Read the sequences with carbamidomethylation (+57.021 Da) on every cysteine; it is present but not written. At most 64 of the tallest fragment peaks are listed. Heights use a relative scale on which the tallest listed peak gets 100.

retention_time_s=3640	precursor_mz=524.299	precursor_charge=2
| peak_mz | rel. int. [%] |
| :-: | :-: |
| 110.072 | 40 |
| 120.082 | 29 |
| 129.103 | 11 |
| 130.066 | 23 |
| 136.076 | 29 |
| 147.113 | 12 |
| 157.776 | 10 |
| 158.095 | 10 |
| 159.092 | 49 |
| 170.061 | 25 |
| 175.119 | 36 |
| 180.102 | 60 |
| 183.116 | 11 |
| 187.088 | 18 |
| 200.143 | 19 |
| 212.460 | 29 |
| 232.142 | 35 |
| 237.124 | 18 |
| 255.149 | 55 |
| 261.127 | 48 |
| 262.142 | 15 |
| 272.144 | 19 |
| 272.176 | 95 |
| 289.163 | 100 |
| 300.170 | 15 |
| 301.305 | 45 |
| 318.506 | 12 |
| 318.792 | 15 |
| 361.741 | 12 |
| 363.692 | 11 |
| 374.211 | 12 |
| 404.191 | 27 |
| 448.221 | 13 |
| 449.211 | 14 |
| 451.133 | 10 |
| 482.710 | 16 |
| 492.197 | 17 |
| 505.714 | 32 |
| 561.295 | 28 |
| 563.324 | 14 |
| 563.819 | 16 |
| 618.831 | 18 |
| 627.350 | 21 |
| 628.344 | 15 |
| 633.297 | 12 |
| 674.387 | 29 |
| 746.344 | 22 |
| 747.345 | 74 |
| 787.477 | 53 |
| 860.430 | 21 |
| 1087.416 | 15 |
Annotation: y1 +R (175.119), y2 +G (232.142), y4 +TD (448.221), y5 +I (561.295), y6 +L (674.387), y7 +I (787.477), b2 +LM[+15.9949] (261.127), b3 +I (374.211), y1-NH3 (158.095), y5-H2O(2+) (272.144)
Possible peptides: {"LM[+15.9949]ILITDGR": "almost certain"}
Modified residues: oxidation on M2; Calculated monoisotopic mass: 1046.5794 Da; Backbone bonds with an ion: 6 of 8; Precursor neutral mass: 1046.583 Da; Order not fixed by the main ion series: L1-M2, T6-D7

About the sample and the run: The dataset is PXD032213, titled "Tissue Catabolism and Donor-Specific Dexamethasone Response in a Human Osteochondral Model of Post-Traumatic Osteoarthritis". The sample material stems from Homo sapiens. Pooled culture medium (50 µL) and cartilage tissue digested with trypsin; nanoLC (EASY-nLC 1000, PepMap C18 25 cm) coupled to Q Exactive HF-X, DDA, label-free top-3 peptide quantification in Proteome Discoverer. Sample conditions: material: articular cartilage; clinical group: normal (Collins grade 0-1); treatment: no treatment; time: 21 days culture; medium: low-glucose phenol red-free DMEM. Digestion was done with trypsin. How were the spectra acquired? On Q Exactive HF-X, using HCD.